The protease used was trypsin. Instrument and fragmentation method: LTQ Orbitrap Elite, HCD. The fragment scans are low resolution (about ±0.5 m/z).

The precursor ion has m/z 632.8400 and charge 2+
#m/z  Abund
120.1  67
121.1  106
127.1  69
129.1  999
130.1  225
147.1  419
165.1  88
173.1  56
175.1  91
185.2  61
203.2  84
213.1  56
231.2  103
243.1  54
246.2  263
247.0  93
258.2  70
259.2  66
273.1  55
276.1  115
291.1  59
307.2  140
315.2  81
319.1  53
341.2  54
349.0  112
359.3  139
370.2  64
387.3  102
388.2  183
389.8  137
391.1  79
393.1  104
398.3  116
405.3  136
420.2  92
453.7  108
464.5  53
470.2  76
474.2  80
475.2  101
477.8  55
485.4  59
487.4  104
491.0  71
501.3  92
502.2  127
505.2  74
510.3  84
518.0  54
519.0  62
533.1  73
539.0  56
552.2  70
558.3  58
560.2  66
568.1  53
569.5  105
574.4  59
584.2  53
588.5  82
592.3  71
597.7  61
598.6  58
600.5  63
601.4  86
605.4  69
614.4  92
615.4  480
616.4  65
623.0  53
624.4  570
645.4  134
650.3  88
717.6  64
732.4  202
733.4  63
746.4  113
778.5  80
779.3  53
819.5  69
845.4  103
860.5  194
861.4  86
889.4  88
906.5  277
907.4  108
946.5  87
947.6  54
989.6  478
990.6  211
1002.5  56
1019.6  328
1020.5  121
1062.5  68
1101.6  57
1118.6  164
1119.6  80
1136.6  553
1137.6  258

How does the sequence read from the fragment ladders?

Since the precursor at m/z 632.8400 has charge 2+, its neutral mass is 1263.665 Da.

Reading from the C-terminal end, the y series starts at water plus a proton (19.018):
y1 147.1: +128.1 = K/Q
y2 246.2: +99.1 = V
y3 359.3: +113.1 = L/I
y4 487.4: +128.1 = K/Q
y? 615.4: +128.0 = a gap that may be K/Q, or A + G (this step gives no order)
y? 746.4: +131.0 = M
y? 860.5: +114.1 = N
y? 989.6: +129.1 = E
y? 1136.6: +147.0 = F
Gap from the last y ion to MH+: 128.1 = K/Q

Take a proton (1.007) as the start and read the b series from the N-terminus:
b2 276.1: +275.1 = a gap that may be F + K/Q, or K/Q + M(+15.99) (this step gives no order)
b3 405.3: +129.2 = E
b5 650.3: +245.0 = a gap that may be M + N (this step gives no order)
b? 778.5: +128.2 = a gap that may be K/Q, or A + G (this step gives no order)
b? 906.5: +128.0 = K/Q
b? 1019.6: +113.1 = L/I
b? 1118.6: +99.0 = V
Last b -> MH+ - H2O (whole peptide): 128.1 = K/Q

What the steps support is (K/Q)FENM[128.2 Da](K/Q)LV(K/Q); they leave the rest open. Leu and Ile weigh the same, so both are written L.

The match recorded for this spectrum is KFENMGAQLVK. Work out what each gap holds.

128.2 Da is GA, whose residues add up to 128.059.
The whole peptide comes to 1263.665 Da, against 1263.665 measured.

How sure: 99%
Explained peaks: 147.1 y1 +K | 246.2 y2 +V | 359.3 y3 +L | 487.4 y4 +Q | 615.4 y6 +GA | 746.4 y7 +M | 860.5 y8 +N | 989.6 y9 +E | 1136.6 y10 +F | 276.1 b2 +KF | 405.3 b3 +E | 650.3 b5 +NM | 778.5 b7 +GA | 389.8 b7++ | 906.5 b8 +Q | 1019.6 b9 +L | 1118.6 b10 +V | 129.1 y1-H2O | 341.2 y3-H2O | 258.2 b2-H2O | 387.3 b3-H2O | 388.2 b3-NH3 | 501.3 b4-H2O | 502.2 b4-NH3 | 889.4 b8-NH3 | 1002.5 b9-NH3 | 1101.6 b10-NH3 | 120.1 F immonium | 616.4 y6 iso1 | 861.4 y8 iso1 | 907.4 b8 iso1 | 990.6 y9 iso1 | 1020.5 b9 iso1 | 1137.6 y10 iso1